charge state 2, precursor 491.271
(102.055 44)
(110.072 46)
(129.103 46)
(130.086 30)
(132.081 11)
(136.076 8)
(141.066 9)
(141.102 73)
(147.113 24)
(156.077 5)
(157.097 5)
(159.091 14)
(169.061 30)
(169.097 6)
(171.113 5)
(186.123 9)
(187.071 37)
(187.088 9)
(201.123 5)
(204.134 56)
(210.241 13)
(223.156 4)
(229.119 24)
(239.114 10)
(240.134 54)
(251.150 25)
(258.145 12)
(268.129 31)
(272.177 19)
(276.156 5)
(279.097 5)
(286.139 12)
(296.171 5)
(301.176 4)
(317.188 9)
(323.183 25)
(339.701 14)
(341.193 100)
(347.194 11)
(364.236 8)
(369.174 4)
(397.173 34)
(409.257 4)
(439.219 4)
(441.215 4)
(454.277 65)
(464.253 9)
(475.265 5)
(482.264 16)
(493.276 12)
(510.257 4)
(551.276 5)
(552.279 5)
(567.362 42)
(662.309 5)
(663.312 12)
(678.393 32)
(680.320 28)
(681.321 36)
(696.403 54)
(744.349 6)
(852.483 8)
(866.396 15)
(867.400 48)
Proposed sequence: EGVEILH[Carbamidomethyl]K
Conf.: 0.75
Observed mass: 980.527 Da
Fragment assignments: 341.193 [y2] | 454.277 [y3] | 696.403 [y5] | 110.072 [imm H] | 129.103 [y1-H2O] | 102.055 [a1] | 567.362 [y4] | 187.071 [b2] | 397.173 [b4-H2O] | 678.393 [y5-H2O] | 268.129 [b3-H2O] | 130.086 [y1-NH3] | 169.061 [b2-H2O] | 323.183 [y2-H2O] | 147.113 [y1] | 229.119 [internal VE] | 482.264 [parent-H2O++] | 339.701 [y5-H2O++] | 286.139 [b3] | 258.145 [a3] | 157.097 [internal GV] | 201.123 [internal VE-CO] | 510.257 [b5-H2O]

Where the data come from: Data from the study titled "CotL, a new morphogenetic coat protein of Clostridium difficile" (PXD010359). Origin (species): Clostridioides difficile 630. Recorded for this sample: strain: 630; material: spores; extract: total spore proteins, urea 8 M. Proteins were cut into peptides with trypsin. Which instrument and fragmentation? Q Exactive HF and HCD.